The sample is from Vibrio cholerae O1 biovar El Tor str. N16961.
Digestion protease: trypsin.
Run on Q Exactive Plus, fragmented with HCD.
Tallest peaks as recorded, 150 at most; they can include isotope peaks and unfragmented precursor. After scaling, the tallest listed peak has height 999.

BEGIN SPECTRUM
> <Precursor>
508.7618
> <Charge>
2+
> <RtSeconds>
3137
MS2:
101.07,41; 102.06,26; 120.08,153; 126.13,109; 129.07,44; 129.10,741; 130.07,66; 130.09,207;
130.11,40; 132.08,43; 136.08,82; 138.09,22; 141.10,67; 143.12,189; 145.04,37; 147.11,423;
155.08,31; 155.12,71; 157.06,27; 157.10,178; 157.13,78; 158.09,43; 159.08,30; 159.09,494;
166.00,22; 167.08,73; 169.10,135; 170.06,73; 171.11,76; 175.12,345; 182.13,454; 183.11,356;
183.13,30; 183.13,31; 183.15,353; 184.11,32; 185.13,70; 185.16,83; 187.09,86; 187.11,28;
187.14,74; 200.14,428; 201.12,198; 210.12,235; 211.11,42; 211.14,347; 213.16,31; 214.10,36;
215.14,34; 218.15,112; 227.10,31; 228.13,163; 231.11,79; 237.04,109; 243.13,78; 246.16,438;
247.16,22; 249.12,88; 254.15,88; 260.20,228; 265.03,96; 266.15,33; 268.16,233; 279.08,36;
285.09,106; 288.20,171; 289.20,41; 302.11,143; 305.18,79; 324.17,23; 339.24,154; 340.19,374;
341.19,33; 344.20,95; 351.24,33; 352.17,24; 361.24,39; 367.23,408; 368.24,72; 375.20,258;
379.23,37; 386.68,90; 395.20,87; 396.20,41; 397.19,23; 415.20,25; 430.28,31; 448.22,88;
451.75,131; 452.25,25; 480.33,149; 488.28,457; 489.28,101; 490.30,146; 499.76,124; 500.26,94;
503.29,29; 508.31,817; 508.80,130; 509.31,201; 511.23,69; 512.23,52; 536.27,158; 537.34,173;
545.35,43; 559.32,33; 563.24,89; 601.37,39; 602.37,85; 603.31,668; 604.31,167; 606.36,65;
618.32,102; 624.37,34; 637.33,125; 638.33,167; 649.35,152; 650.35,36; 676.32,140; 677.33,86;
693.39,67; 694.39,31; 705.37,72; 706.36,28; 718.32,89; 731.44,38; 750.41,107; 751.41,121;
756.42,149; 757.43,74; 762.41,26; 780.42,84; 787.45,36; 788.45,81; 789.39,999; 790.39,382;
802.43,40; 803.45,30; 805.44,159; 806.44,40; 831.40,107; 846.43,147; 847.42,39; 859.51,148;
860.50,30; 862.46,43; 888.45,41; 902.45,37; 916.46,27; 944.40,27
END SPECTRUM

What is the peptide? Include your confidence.
#1 QVWDIEAR 99%

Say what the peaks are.
mz,ion
175.12,y1+
246.16,y2+
375.20,y3+
488.28,y4+
603.31,y5+
789.39,y6+
888.45,y7+
228.13,b2+
158.09,y1-NH3+
386.68,y6-NH3++
210.12,b2-H2O+
211.11,b2-NH3+
397.19,b3-NH3+
511.23,b4-H2O+
101.07,a1+
200.14,a2+
499.76,p-H2O++
415.20,internal WDI
102.06,immonium E
159.09,immonium W
247.16,y2+ M+1
489.28,y4+ M+1
500.26,p-H2O++ M+1
604.31,y5+ M+1
790.39,y6+ M+1

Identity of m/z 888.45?
The ion y7+ gives the peak at m/z 888.45; it corresponds to the last 7 residues (VWDIEAR), charge 1+.

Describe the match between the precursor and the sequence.
From the calculated m/z, 508.7616, an error of +0.3 ppm follows.